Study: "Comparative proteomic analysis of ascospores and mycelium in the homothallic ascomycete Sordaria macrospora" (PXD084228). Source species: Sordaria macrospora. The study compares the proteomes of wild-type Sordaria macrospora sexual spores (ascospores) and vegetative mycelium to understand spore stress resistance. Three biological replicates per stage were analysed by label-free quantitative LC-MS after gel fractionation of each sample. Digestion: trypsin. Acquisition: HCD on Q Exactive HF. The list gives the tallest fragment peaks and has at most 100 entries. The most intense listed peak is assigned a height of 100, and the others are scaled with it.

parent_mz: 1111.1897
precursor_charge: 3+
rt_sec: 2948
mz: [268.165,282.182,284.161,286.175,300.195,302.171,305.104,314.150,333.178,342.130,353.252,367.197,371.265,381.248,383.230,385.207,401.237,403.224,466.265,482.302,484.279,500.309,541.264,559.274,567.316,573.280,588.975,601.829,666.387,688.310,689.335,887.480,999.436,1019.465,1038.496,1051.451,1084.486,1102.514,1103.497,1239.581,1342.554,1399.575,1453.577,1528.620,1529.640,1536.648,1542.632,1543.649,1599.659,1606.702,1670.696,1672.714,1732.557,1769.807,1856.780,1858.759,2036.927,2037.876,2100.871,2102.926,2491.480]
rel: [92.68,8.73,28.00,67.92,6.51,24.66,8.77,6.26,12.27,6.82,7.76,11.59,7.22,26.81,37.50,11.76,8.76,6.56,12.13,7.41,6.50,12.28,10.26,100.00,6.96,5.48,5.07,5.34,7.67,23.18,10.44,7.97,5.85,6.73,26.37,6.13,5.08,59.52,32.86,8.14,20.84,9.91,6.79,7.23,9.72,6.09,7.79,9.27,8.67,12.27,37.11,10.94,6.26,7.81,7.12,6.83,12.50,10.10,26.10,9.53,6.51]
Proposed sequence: VVSLTTTNAETNPFSVAAEC[Carbamidomethyl]HPAM[Oxidation]VEPEDAK, probability 0.90
Calculated monoisotopic mass: 3330.5384 Da | Intensity explained: 61% | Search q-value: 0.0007 | Organism: Sordaria macrospora | Order taken from the database: V1-S3, L4-T5, T6-A9, E10-F14, P22-V25, P27-E28, D29-K31
Matched peaks:
- 333.18: y3
- 559.27: y5
- 688.31: y6
- 1102.51: y10
- 1239.58: y11
- 1399.58: y12
- 1528.62: y13
- 1599.66: y14
- 1670.70: y15
- 1769.81: y16
- 1856.78: y17
- 286.18: b3
- 500.31: b5
- 887.48: b9
- 541.26: y5-H2O
- 1084.49: y10-H2O
- 1606.70: y15-CH4SO
- 2036.93: y19-CH4SO
- 268.17: b3-H2O
- 381.25: b4-H2O
- 482.30: b5-H2O
- 284.16: SLT-H2O internal
- 302.17: SLT internal
- 342.13: PED internal
- 401.24: VSLT internal